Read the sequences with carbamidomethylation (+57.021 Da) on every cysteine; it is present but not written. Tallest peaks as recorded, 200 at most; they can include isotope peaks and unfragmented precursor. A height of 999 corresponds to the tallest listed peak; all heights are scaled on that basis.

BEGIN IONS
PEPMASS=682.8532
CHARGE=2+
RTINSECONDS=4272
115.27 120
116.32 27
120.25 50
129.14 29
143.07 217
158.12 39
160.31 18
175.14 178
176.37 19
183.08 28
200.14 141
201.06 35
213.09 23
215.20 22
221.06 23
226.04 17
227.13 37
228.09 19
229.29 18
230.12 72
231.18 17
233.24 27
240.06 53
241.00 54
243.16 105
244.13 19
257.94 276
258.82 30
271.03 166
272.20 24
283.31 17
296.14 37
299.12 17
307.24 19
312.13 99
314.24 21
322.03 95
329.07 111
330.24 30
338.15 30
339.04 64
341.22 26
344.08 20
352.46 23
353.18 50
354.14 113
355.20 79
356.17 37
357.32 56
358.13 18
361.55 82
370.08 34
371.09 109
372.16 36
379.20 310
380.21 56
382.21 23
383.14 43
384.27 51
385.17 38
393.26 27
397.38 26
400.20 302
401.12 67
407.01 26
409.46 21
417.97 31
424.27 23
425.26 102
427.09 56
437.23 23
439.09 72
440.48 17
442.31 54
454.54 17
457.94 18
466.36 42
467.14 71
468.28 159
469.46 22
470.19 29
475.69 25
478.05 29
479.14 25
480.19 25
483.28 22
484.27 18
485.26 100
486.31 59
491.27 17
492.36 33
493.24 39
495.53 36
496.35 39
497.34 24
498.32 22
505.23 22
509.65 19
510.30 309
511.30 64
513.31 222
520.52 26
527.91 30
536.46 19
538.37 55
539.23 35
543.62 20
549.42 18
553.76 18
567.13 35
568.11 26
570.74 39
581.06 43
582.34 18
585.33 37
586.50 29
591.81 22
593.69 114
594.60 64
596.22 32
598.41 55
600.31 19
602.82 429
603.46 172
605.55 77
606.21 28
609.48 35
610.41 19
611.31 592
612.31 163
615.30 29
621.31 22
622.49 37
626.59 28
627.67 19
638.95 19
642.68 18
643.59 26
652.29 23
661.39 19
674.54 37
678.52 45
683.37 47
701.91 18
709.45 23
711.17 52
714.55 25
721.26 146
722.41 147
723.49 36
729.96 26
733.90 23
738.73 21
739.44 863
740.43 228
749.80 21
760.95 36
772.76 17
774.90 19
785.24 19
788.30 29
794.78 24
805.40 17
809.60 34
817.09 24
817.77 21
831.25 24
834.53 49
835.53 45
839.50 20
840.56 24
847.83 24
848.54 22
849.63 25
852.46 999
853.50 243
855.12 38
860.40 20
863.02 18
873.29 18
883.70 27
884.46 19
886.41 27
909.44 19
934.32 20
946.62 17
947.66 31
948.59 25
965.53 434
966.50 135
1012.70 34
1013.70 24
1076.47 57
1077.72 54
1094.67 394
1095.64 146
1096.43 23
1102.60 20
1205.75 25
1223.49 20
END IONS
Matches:
1. AAQELLQTMGFR - firm, 99%
Calculated mass: 1363.6918 Da
Mass error: +0.0 ppm
Residues the ladder does not order: G10-F11
Peak labels: 175.14 -> y(1); 379.20 -> y(3); 510.30 -> y(4); 611.31 -> y(5); 739.44 -> y(6); 852.46 -> y(7); 965.53 -> y(8); 1094.67 -> y(9); 143.07 -> b(2); 271.03 -> b(3); 400.20 -> b(4); 513.31 -> b(5); 158.12 -> y(1)-NH3; 493.24 -> y(4)-NH3; 722.41 -> y(6)-NH3; 602.82 -> y(10)-H2O++; 382.21 -> b(4)-H2O; 383.14 -> b(4)-NH3; 496.35 -> b(5)-NH3; 243.16 -> a(3); 485.26 -> a(5); 380.21 -> y(3) 13C; 401.12 -> b(4) 13C; 511.30 -> y(4) 13C; 612.31 -> y(5) 13C; 723.49 -> y(6)-NH3 13C; 740.43 -> y(6) 13C; 853.50 -> y(7) 13C; 966.50 -> y(8) 13C; 1095.64 -> y(9) 13C

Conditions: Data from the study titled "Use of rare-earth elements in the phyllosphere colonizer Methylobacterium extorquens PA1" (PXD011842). The analysed material came from Methylorubrum extorquens PA1. Sample conditions: strain: PA1; material: bacterial cells. The peptides come from proteins digested with trypsin. Fragmentation: HCD; instrument: Orbitrap Fusion. MS2 resolution: low (0.5 m/z tolerance).